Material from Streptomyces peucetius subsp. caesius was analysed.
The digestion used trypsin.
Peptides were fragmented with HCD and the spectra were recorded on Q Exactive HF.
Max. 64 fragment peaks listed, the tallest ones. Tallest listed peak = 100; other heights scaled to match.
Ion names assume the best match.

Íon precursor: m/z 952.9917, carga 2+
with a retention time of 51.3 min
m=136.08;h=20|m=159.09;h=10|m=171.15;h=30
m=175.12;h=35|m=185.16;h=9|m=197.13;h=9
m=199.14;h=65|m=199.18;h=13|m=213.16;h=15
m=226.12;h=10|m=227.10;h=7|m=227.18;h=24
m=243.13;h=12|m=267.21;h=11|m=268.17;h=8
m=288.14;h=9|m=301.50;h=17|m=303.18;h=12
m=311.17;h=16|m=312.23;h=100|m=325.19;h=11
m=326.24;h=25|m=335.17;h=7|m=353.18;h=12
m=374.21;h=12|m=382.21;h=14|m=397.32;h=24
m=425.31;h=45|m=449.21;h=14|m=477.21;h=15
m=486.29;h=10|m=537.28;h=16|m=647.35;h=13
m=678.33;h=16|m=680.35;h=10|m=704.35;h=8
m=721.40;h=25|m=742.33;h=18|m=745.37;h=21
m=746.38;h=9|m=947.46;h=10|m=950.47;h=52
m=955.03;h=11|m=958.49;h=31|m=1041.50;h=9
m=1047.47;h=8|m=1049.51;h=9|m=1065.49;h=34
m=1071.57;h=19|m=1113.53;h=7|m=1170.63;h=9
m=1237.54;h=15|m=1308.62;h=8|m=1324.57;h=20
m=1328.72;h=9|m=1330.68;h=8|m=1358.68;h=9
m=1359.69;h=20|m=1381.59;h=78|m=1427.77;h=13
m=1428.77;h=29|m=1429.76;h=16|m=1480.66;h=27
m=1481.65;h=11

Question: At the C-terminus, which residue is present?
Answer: R, that is, arginine.

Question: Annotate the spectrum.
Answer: y1 (175.12); y3 (303.18); y4 (374.21); y5 (537.28); y7 (721.40); y10 (950.47); y11 (1065.49); y13 (1237.54); y14 (1324.57); y15 (1381.59); y16 (1480.66); b2 (199.14); b3 (312.23); b4 (425.31); y11-H2O (1047.47); a2 (171.15); internal VL-CO (185.16); internal LL-CO (199.18); internal VL (213.16); internal LL (227.18); internal VLL (326.24); Imm-Y (136.08)

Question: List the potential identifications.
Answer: VVLLVGSGDN[+0.9840]GGDALYAGAR
Probability correct: 99%

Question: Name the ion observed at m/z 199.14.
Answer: m/z 199.14 is labelled b2, which refers to the first 2 residues (VV), charge 1+.

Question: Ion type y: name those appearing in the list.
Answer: y1, y3, y4, y5, y7, y10, y11, y13, y14, y15 and y16.